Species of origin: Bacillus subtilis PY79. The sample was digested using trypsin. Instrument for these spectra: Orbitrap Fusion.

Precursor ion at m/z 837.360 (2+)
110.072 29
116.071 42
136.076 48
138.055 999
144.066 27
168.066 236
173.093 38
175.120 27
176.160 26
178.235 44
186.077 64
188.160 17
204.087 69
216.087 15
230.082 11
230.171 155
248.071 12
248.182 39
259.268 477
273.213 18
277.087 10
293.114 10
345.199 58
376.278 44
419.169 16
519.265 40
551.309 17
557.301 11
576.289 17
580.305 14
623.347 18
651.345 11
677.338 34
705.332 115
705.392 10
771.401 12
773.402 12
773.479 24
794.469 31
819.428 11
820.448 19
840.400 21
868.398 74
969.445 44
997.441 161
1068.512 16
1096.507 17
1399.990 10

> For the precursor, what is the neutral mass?
Using (m/z − 1.00728) × 2, the mass is 1672.705 Da.

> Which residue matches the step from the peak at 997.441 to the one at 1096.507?
That is a gap of 99.066, so it matches valine (V) (residue mass 99.068).

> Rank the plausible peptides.
  (tmt)-SSDGEYEVSC(cam)GTGP	very strong, 99%

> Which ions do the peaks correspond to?
116.071,y1+
173.093,y2+
519.265,b3+
576.289,b4+
705.332,b5+
868.398,b6+
997.441,b7+
1096.507,b8+
677.338,a5+
840.400,a6+
969.445,a7+
1068.512,a8+
136.076,imm(Y)
230.171,intact tag

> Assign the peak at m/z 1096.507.
m/z 1096.507 corresponds to b8+, i.e. the first 8 residues (SSDGEYEV), charge 1+.